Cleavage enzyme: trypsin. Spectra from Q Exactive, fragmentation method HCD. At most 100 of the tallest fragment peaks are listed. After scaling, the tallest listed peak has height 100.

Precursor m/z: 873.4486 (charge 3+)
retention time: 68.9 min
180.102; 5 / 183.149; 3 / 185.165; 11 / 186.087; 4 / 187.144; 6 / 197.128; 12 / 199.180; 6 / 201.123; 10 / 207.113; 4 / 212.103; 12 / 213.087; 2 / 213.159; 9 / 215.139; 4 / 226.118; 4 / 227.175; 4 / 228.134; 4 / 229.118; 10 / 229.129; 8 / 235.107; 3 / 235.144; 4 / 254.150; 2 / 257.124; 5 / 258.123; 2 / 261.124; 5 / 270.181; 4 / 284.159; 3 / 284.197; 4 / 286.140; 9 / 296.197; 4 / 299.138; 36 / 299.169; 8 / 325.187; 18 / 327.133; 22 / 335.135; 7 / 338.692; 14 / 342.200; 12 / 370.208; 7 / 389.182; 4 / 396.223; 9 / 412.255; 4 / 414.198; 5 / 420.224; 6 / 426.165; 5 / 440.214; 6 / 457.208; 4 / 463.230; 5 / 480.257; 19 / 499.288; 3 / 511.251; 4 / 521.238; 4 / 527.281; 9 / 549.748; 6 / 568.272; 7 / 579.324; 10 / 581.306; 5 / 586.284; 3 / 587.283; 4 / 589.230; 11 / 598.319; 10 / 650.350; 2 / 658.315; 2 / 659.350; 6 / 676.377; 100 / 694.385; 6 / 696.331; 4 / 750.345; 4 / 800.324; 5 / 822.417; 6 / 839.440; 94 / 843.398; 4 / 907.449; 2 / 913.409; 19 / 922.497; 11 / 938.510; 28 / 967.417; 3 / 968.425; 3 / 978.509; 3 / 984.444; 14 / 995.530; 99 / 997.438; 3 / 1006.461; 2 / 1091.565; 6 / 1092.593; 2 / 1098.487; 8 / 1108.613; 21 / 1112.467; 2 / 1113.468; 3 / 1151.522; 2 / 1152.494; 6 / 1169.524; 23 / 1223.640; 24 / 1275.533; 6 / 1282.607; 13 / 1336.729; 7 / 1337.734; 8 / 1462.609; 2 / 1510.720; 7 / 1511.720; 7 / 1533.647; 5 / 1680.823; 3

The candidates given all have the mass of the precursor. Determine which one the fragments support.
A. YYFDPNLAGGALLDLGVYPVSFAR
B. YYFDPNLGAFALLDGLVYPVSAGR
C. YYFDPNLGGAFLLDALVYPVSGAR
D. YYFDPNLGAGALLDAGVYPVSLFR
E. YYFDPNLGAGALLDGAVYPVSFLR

Option A, YYFDPNLAGGALLDLGVYPVSFAR. Matching b and y ions: 21 for A, 4 for B, 5 for C, 11 for D and 11 for E.

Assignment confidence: 99%
Assigned peaks: internal-AGG (186.087), internal-PV (197.128), internal-LL-CO (199.180), internal-LD-CO (201.123), internal-SF-CO (207.113), internal-PN (212.103), internal-DP (213.087), internal-LL (227.175), internal-NL (228.134), internal-LD (229.118), y2-NH3 (229.129), internal-SF (235.107), internal-AGGA (257.124), internal-YP (261.124), internal-LGV (270.181), internal-PVS (284.159), internal-DLG (286.140), a2 (299.138), internal-NLA (299.169), internal-PNL (325.187), b2 (327.133), y6++ (338.692), internal-LLD (342.200), internal-PNLA (396.223), y7++ (420.224), internal-YFD (426.165), internal-DPNL (440.214), y4-NH3 (463.230), y4 (480.257), y5 (579.324), b4 (589.230), y6-NH3 (659.350), y6 (676.377), b6 (800.324), y7-NH3 (822.417), y7 (839.440), b7 (913.409), y8 (938.510), b8-NH3 (967.417), b8-NH3 isotope (968.425), y9-NH3 (978.509), b8 (984.444), y9 (995.530), b10 (1098.487), y10 (1108.613), b11-H2O (1151.522), b11-NH3 (1152.494), b11 (1169.524), y11 (1223.640), b12 (1282.607), y12 (1336.729), y12 isotope (1337.734), b14 (1510.720), b14 isotope (1511.720), b16 (1680.823)